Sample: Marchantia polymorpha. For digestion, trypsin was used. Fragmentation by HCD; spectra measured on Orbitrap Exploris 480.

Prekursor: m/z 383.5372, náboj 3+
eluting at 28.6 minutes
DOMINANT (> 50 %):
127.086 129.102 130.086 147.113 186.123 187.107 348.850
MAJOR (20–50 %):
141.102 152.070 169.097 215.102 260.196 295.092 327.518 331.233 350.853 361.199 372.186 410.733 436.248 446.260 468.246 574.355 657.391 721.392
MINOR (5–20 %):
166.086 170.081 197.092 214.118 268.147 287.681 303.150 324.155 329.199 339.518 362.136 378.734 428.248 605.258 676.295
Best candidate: NVDVM[Oxidation]KDAIK
Certainty: very strong
Modifications: oxidation on M5
Theoretical neutral mass: 1147.5907 Da
Error: -0.8 ppm
Bonds covered: 8 of 9
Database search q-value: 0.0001
Source protein: Nucleolar protein 56 (AXG93_2415s1090, A0A176VUP9)
Protein's organism: Marchantia polymorpha
Residues whose order the peaks leave open: N1-V2
What each peak is: 147.113: y1; 186.123: a2; 129.102: y1-H2O; 187.107: int. VD-CO; 130.086: y1-NH3; 468.246: y8 2+; 410.733: y7 2+; 657.391: y6-CH4SO; 446.260: y4; 436.248: y8-CH4SO 2+; 721.392: y6; 361.199: y6 2+; 331.233: y3; 574.355: y5; 215.102: int. VD; 260.196: y2; 378.734: y7-CH4SO 2+; 329.199: y6-CH4SO 2+; 428.248: y4-H2O; 214.118: b2; 287.681: y5 2+; 362.136: int. DVM[Oxidation]; 197.092: b2-NH3